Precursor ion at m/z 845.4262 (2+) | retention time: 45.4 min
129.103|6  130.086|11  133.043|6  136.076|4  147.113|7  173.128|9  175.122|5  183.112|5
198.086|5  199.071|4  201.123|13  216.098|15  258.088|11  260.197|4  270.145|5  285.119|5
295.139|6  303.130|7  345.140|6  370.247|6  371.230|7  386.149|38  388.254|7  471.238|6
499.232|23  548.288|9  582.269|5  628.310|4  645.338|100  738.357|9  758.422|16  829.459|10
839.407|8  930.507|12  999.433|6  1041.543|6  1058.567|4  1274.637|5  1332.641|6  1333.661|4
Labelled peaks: 147.113 [y1 +K]; 260.197 [y2 +I]; 388.254 [y3 +Q]; 548.288 [y4 +C[Carbamidomethyl]]; 645.338 [y5 +P]; 758.422 [y6 +L]; 829.459 [y7 +A]; 930.507 [y8 +T]; 1058.567 [y9 +Q]; 1274.637 [y11 +SE]; 201.123 [b2 +LS]; 129.103 [y1-H2O]; 130.086 [y1-NH3]; 370.247 [y3-H2O]; 371.230 [y3-NH3]; 628.310 [y5-NH3]; 1041.543 [y9-NH3]; 183.112 [b2-H2O]; 270.145 [b3-H2O]; 173.128 [a2]; 198.086 [internal SQ-H2O]; 216.098 [internal SQ]; 285.119 [internal SSQ-H2O]; 303.130 [internal SSQ]; 345.140 [internal QSE]; 386.149 [internal PC[Carbamidomethyl]Q]; 499.232 [internal LPC[Carbamidomethyl]Q]; 133.043 [imm. C(cam)]
Peptide: LSSQSEQTALPC[Carbamidomethyl]QIK
ID confidence: 0.99
Runners-up: n/a
Elemental formula: C70H120N20O26S; Theoretical neutral mass: 1688.8403 Da; Precursor mass error: -1.5 ppm; Explained intensity: 82%; Bond coverage: 11 of 14; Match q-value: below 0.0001; Order taken from the database: L1-S2, S3-Q4, S5-E6

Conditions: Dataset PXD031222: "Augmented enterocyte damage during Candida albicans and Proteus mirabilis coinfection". Species listed for the study: Candida albicans and Proteus mirabilis HI4320. Conditions of this sample: strain: HI4320; medium: KBM cell culture medium; treatment: none (unconditioned medium); time: 5 h. Cleaved with trypsin. Instrument used: Q Exactive HF.